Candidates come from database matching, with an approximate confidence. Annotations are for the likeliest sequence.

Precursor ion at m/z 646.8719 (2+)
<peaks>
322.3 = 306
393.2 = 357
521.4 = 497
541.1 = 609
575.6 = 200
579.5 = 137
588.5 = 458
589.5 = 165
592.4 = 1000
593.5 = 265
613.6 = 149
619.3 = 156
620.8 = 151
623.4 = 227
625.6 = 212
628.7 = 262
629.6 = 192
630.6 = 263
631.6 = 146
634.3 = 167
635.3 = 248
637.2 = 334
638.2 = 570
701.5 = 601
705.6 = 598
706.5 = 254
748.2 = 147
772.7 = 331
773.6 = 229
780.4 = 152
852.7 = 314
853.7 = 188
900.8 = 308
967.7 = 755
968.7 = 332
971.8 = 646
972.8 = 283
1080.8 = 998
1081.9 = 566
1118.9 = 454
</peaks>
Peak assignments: y2 +FR = 322.3 | y3 +A = 393.2 | y4 +Q = 521.4 | y5 +A = 592.4 | y6 +I = 705.6 | y7 +F = 852.7 | y8 +D = 967.7 | y9 +I = 1080.8 | y9^2 = 541.1 | b5 = 588.5 | b6 +I = 701.5 | b7 +A = 772.7 | b8 +Q = 900.8 | b9 +A = 971.8 | b10 +F = 1118.9 | precursor-18^2 = 638.2 | b5 13C = 589.5 | y5 13C = 593.5 | y6 13C = 706.5 | y7 13C = 853.7 | y8 13C = 968.7 | b9 13C = 972.8 | y9 13C = 1081.9
Putative peptide: LVIDFIAQAFR - 0.99
Chemical formula: C62H97N15O15; Monoisotopic mass: 1291.7289 Da; Precursor mass error: +0.3 ppm; Cleavages seen: 9 of 10; Protein match: Uncharacterized protein (SELMODRAFT_83754, D8R0Y3); Taxon: Selaginella moellendorffii; Precursor neutral mass: 1291.729 Da; Order taken from the database: L1-V2

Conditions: Source species: Selaginella moellendorffii. Sample conditions: run type: fraction series; material: green tissue; extract: native protein extract, size exclusion chromatography; fraction: SEC fraction 26. The peptides result from digestion with trypsin. Instrument: Orbitrap Fusion Lumos. Expect fragment mass errors of up to 0.5 m/z.